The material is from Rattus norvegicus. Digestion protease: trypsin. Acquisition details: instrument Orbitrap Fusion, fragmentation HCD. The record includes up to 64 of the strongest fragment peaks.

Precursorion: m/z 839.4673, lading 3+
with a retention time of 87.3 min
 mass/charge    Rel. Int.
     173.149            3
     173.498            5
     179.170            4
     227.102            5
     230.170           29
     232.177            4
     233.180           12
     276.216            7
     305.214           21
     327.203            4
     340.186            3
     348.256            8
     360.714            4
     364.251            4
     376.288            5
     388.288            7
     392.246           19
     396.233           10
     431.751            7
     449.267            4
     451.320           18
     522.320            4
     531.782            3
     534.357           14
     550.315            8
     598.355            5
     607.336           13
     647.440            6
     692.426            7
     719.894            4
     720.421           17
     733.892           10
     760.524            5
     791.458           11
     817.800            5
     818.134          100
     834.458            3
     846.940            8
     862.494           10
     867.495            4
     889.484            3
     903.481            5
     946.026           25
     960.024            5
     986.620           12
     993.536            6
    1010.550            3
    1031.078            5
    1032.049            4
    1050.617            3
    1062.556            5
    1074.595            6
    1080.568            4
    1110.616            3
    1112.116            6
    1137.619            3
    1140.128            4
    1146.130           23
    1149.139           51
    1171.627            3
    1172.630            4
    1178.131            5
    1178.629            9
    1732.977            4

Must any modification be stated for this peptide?
Yes, namely a TMTpro tag on the N-terminus, oxidation on M17 and a TMTpro tag on K18.

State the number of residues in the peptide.
18 residues.

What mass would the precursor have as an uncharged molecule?
It comes to 2515.380 Da, via (m/z − 1.00728) × 3.

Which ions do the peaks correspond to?
451.320 y1 +K[TMTpro], 598.355 y2 +M[Oxidation], 1050.617 y6, 392.246 b1 +[TMTpro]-S, 449.267 b2 +G, 550.315 b3 +T, 607.336 b4 +G, 720.421 b5 +I, 791.458 b6 +A, 862.494 b7 +A, 993.536 b8 +M, 1080.568 b9 +S, 733.892 b12²⁺ +VMR, 846.940 b14²⁺ +PE, 903.481 b15²⁺ +L, 960.024 b16²⁺ +I, 534.357 y2-CH4SO, 647.440 y3-CH4SO, 760.524 y4-CH4SO, 986.620 y6-CH4SO, 1732.977 y13-CH4SO, 1062.556 b9-H2O, 364.251 a1, 522.320 a3, 692.426 a5, 818.134 parent-CH4SO³⁺, 340.186 int PEL, 305.214 whole tag

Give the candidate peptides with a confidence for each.
- [TMTpro]-SGTGIAAMSVMRPELIM[Oxidation]K[TMTpro] (0.99)

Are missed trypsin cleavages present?
Zero missed sites.

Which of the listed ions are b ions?
b1, b2, b3, b4, b5, b6, b7, b8, b9, b12, b14, b15 and b16.

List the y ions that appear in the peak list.
y1, y2 and y6.

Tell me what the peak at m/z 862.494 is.
That's b7 at m/z 862.494, in other words the first 7 residues (SGTGIAA), charge 1+.